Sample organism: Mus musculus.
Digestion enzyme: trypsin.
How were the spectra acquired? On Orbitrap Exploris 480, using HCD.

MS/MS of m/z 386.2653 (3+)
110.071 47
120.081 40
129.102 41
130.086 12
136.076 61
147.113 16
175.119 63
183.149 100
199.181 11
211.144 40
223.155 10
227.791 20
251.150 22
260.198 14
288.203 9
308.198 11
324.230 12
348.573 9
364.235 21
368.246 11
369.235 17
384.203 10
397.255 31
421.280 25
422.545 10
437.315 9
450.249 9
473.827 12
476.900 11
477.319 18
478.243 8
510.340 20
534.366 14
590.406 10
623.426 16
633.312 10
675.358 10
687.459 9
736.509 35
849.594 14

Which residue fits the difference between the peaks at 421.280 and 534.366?
Spacing 113.086 -> leucine or isoleucine (L/I), residue mass 113.084.

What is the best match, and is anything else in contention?
LPPILIIHLK
Match confidence: almost certain, 99%

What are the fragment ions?
147.113: y1
260.198: y2
397.255: y3
510.340: y4
623.426: y5
736.509: y6
849.594: y7
473.827: y8^2+
348.573: y9^3+
211.144: b2
308.198: b3
421.280: b4
534.366: b5
129.102: y1-H2O
130.086: y1-NH3
183.149: a2
223.155: int(IH-CO)
251.150: int(IH)
324.230: int(PIL)
364.235: int(IIH)
437.315: int(PILI)
477.319: int(LIIH)
687.459: int(PILIIH)
110.071: H immonium